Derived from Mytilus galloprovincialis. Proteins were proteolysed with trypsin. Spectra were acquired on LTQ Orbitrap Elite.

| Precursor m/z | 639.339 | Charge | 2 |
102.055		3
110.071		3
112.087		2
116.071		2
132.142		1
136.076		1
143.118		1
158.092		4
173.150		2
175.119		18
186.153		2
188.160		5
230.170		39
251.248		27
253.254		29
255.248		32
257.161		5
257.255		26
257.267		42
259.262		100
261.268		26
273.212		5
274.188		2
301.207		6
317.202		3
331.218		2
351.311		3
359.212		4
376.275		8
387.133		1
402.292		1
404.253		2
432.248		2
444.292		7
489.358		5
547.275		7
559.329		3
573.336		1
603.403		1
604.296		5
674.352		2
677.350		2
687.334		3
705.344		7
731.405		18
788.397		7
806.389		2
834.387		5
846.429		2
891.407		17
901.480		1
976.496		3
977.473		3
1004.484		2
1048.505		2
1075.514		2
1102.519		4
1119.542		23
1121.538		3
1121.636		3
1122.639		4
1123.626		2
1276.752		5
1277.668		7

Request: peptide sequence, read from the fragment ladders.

Charge 2+ and m/z 639.339 put the neutral mass of the precursor at 1276.663 Da.

y series, C-terminal end first, starting from the mass of water plus a proton (19.018):
y1 175.119: +156.101 = R
y2 274.188: +99.069 = V
y4 444.292: +170.104 = a gap that may be A + V, or G + L/I (this step gives no order)
y5 573.336: +129.044 = E
y7 731.405: +158.069 = a gap that may be A + S, or G + T (this step gives no order)
y8 846.429: +115.024 = D
y9 977.473: +131.044 = M
Mass difference, last y ion to MH+: 300.20 = A with the terminal +229.16

b ladder, read from the N-terminal end, beginning with a proton (1.007):
b1 301.207: +300.200 = A with the terminal +229.16
b2 432.248: +131.041 = M
b3 547.275: +115.027 = D
b4 604.296: +57.021 = G
b5 705.344: +101.048 = T
b6 834.387: +129.043 = E
b7 891.407: +57.020 = G
b8 1004.484: +113.077 = L/I
Taking water and the last b ion from MH+ leaves 255.18 = a gap that may be R + V (this step gives no order)

Result: [TMT6plex]-AMDGTEGLVR, 1276.665 Da (calculated). The mass differences alone cannot distinguish L from I.

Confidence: 0.99
Marked peaks: y1 (175.119) | y2 (274.188) | y4 (444.292) | y5 (573.336) | y7 (731.405) | y8 (846.429) | y9 (977.473) | b1 (301.207) | b2 (432.248) | b3 (547.275) | b4 (604.296) | b5 (705.344) | b6 (834.387) | b7 (891.407) | b8 (1004.484) | y1-NH3 (158.092) | y2-NH3 (257.161) | b5-H2O (687.334) | a1 (273.212) | a2 (404.253) | a5 (677.350) | a6 (806.389) | a8 (976.496) | parent (1277.668) | imm. E (102.055) | imm. R-NH3 (112.087) | tag ion (230.170)